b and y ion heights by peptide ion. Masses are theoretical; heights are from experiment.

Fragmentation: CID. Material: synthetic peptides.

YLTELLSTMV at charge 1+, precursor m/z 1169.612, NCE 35
1052.533 100 = b9
1006.549 5 = y9
921.493 66 = b8
893.465 3 = y8
820.445 11 = b7
792.417 3 = y7
733.413 32 = b6
620.329 10 = b5
550.291 3 = y5
507.245 2 = b4

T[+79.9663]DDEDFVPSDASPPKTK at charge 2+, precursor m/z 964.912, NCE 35
1388.706 2 = y13
1359.462 2 = b12
1273.679 7 = y12
1201.393 1 = b10
1126.610 9 = y11
1027.542 100 = y10
930.489 2 = y9
902.282 10 = b7
874.405 5 = y16++
843.457 3 = y8
816.891 12 = y15++
803.213 4 = b6
759.378 9 = y14++
728.430 17 = y7
694.856 2 = y13++
657.393 8 = y6
656.145 1 = b5
637.343 5 = y12++
570.361 20 = y5
541.118 1 = b4
514.275 2 = y10++
473.308 2 = y4

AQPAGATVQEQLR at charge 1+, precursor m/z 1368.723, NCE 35
1297.686 3 = y12
1194.611 29 = b12
1169.627 100 = y11
1081.527 16 = b11
1072.575 6 = y10
1001.537 37 = y9
953.469 14 = b10
944.516 20 = y8
873.479 21 = y7
824.426 8 = b9
772.431 26 = y6
696.367 12 = b8
673.363 17 = y5
597.299 9 = b7
545.304 8 = y4
496.251 3 = b6
416.262 22 = y3